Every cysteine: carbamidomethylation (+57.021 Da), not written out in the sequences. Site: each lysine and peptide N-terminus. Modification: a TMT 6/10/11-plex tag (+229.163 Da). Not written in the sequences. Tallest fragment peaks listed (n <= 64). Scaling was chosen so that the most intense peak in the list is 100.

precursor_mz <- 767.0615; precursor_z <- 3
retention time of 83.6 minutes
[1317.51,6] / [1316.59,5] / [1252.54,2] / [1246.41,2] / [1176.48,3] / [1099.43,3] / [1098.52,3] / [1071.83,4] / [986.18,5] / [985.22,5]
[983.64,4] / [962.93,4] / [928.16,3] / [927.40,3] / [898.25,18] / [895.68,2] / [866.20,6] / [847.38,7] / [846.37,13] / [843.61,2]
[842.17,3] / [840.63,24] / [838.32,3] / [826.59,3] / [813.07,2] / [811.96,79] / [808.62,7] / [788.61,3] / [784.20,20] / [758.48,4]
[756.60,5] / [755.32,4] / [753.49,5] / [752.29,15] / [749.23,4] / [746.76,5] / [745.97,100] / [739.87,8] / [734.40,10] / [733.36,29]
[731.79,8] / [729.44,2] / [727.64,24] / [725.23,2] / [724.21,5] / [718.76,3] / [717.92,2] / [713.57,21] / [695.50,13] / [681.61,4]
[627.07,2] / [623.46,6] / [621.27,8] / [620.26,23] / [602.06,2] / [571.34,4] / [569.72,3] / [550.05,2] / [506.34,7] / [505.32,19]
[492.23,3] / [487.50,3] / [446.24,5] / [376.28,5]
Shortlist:
1) TDYDNFLM[Oxidation]AHLIN[Deamidated]EK [0.99]
PTMs: oxidation on M8 and deamidation on N13 | Formula: C97[13C]8H161N21[15N]2O32S | Precursor mass error: +0.8 ppm
Marked peaks: 376.28 y1, 446.24 b2, 505.32 y2, 506.34 y2 iso1, 620.26 y3, 621.27 y3 iso1, 724.21 b4, 725.23 b4 iso1, 727.64 b10 2+, 731.79 y10 2+, 733.36 y4, 734.40 y4 iso1, 784.20 b11 2+, 838.32 b5, 840.63 b12 2+, 846.37 y5, 847.38 y5 iso1, 898.25 b13 2+, 927.40 y13 2+, 983.64 y6, 1098.52 b7, 1316.59 b9

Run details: The sample was sourced from Mus musculus. Recorded for this sample: material: liver; strain: Collaborative Cross inbred strains (mixed); mixed: 10 Collaborative Cross mice of both sexes plus pooled reference channel. Enzyme used for proteolysis: trypsin. Mass spectrometer: Orbitrap Fusion Lumos. Fragmentation method: CID. Fragment tolerance: 0.5 m/z.